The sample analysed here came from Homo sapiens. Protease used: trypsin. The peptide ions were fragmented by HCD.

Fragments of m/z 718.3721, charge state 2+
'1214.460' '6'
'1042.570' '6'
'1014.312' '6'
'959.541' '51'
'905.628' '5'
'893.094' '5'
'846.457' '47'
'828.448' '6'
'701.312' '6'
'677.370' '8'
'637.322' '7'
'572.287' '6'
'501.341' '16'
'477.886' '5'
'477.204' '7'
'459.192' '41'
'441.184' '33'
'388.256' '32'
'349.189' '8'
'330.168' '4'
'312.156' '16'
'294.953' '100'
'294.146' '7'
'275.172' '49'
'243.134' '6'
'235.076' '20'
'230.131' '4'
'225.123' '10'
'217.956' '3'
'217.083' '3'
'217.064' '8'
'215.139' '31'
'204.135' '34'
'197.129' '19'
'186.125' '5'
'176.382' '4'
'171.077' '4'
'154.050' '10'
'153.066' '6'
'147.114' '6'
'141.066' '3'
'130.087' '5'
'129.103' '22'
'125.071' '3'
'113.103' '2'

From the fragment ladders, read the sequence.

Precursor at m/z 718.3721 and 2+, hence neutral mass 1434.730 Da.

Stepping through the y ions from the C-terminus, beginning from water plus a proton (19.018):
y1 147.114: +128.096 = K
y2 204.135: +57.021 = G
y3 275.172: +71.037 = A
y4 388.256: +113.084 = L/I
y5 501.341: +113.085 = L/I
y? 846.457: +345.116 = a stretch of undetermined residues
y? 959.541: +113.084 = L/I
From: last y ion; to: whole peptide (MH+); difference: 476.20 = a stretch of undetermined residues

b series, read from the N-terminus, beginning at a proton (1.007):
b2 243.134: +242.127 = a gap consistent with E + L/I, or K + N
b3 330.168: +87.034 = S
b4 477.204: +147.036 = M(+15.99)

The steps fix (242.127 Da)SM[Oxidation]L(345.116 Da)LLAGK, where a mass stands for residues that they leave open. Any L could be I.

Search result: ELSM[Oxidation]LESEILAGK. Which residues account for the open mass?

EL weighs 242.127, for the gap of 242.127.
ESE weighs 345.117, for the gap of 345.116.
Total: 1434.728 Da calculated, 1434.730 Da from the precursor.

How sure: 99%
Interpreted peaks: y1 (147.114) | y2 (204.135) | y3 (275.172) | y4 (388.256) | y5 (501.341) | y8 (846.457) | y9 (959.541) | b2 (243.134) | b3 (330.168) | b4 (477.204) | y1-H2O (129.103) | y1-NH3 (130.087) | y2-H2O (186.125) | y8-H2O (828.448) | b2-H2O (225.123) | b3-H2O (312.156) | b4-H2O (459.192) | b6-H2O (701.312) | a2 (215.139) | int. SM[Oxidation]-H2O (217.064) | int. ES (217.083) | int. SM[Oxidation] (235.076)